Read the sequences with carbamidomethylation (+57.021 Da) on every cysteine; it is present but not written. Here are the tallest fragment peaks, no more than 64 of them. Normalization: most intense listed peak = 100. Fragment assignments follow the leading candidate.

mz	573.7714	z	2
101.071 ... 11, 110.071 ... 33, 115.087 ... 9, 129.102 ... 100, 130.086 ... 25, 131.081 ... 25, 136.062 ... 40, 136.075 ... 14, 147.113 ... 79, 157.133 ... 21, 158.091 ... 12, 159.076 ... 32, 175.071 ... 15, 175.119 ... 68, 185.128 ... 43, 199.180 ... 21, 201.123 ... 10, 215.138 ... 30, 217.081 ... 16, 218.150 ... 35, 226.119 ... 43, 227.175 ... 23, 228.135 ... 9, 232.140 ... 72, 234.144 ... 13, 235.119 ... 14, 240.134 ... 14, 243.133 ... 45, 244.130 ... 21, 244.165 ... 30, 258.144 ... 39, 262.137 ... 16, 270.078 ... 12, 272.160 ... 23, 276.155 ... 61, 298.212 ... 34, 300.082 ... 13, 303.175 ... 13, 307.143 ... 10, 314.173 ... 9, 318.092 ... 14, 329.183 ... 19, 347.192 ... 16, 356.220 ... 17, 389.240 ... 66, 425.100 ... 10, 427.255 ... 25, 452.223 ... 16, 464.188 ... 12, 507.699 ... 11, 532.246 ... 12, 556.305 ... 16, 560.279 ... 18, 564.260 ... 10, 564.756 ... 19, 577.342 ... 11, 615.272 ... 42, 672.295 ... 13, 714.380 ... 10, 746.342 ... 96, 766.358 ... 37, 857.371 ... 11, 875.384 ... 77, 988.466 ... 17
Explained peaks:
* 175.119 = y1 +R
* 303.175 = y2 +Q
* 560.279 = y4 +QE
* 746.342 = y6 +GE
* 875.384 = y7 +E
* 988.466 = y8 +I
* 159.076 = b2 +SA
* 272.160 = b3 +I
* 158.091 = y1-NH3
* 672.295 = y5-NH3
* 857.371 = y7-H2O
* 131.081 = a2
* 244.165 = a3
* 314.173 = int(AIE)
* 101.071 = immonium Q
Candidates:
* SAIEGEQEQR, 0.99
Elemental formula: C45H75N15O20 | Calculated monoisotopic mass: 1145.5313 Da | Share of listed intensity explained: 26% | Species: Homo sapiens | Observed mass: 1145.528 Da

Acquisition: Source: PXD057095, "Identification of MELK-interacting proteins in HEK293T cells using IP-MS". The biological material was derived from Homo sapiens. Sample details: strain: HEK293T; material: cell lysate; extract: anti-FLAG immunoprecipitate, 3×FLAG peptide eluate; time: 48 h after transfection. The digestion used trypsin. For these measurements the instrument was Q Exactive HF and fragmentation was done by HCD.